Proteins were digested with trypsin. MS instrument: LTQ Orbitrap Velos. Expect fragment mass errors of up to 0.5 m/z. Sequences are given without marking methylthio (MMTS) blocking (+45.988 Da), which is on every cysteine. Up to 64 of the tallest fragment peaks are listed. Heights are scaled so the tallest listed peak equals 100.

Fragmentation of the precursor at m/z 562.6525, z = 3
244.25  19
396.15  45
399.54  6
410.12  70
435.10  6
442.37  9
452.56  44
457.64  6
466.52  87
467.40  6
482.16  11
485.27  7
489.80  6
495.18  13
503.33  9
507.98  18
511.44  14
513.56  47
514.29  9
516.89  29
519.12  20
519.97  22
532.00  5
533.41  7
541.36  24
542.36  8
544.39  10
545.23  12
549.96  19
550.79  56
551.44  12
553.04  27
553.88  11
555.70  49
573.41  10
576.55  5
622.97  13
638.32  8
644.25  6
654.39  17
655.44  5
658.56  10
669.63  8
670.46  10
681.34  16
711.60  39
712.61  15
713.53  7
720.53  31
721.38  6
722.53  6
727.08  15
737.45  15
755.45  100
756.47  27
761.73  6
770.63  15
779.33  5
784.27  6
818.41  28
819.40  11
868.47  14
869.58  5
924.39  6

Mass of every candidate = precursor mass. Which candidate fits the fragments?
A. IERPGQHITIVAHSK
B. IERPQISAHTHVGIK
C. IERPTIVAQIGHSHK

A, that is, IERPGQHITIVAHSK. Compare the matched b and y ions: 21 for A, 11 for B and 7 for C.

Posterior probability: 0.99
Peak labels: 442.37: y4+ | 541.36: y5+ +V | 654.39: y6+ +I | 755.45: y7+ +T | 868.47: y8+ +I | 503.33: y9++ +H | 681.34: b6+ | 818.41: b7+ +H | 410.12: b7++ | 466.52: b8++ +I | 516.89: b9++ +T | 573.41: b10++ +I | 622.97: b11++ +V | 658.56: b12++ +A | 727.08: b13++ +H | 770.63: b14++ +S | 514.29: b14+++ | 737.45: y7-H2O+ | 542.36: y5+ 13C | 655.44: y6+ 13C | 756.47: y7+ 13C | 819.40: b7+ 13C | 869.58: y8+ 13C